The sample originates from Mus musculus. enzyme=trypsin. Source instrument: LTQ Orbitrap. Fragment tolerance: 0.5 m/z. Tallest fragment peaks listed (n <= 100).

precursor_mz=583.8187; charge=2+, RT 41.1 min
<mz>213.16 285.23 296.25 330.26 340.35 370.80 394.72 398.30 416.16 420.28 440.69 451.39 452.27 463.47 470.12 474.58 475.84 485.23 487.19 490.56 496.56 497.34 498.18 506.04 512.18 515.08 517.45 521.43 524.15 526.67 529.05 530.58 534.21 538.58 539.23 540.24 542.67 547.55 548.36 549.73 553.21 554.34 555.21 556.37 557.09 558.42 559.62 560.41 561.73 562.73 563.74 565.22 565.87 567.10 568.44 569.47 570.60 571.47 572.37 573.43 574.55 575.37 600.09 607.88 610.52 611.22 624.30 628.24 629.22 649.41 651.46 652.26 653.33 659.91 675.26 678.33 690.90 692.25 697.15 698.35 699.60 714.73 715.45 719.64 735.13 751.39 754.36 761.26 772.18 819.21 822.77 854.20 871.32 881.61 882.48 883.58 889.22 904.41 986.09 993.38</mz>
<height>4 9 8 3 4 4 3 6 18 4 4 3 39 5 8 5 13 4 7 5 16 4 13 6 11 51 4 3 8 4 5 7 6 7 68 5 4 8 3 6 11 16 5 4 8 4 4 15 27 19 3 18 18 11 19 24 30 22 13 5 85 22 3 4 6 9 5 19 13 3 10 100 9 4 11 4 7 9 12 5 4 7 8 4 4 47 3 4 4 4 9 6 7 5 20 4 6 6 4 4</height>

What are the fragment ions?
- y2 +DR[+6.0201], 296.25
- y4 +GV, 452.27
- y5 +S, 539.23
- y6 +I, 652.26
- y7 +V, 751.39
- y8 +M, 882.48
- b3 +VGQ, 285.23
- b4 +M, 416.16
- b5 +V, 515.08
- b6 +I, 628.24
- b7 +S, 715.45
- b9 +GV, 871.32
- b5-17, 498.18
- b6-17, 611.22
- b8-18, 754.36
- prec-18^2+, 574.55
- y5 M+1, 540.24
- y6 M+1, 653.33
- y8 M+1, 883.58

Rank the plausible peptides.
- VGQMVISGVDR[+6.0201] (almost certain, 99%)

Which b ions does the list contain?
b3, b4, b5, b6, b7 and b9.

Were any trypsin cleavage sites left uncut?
None.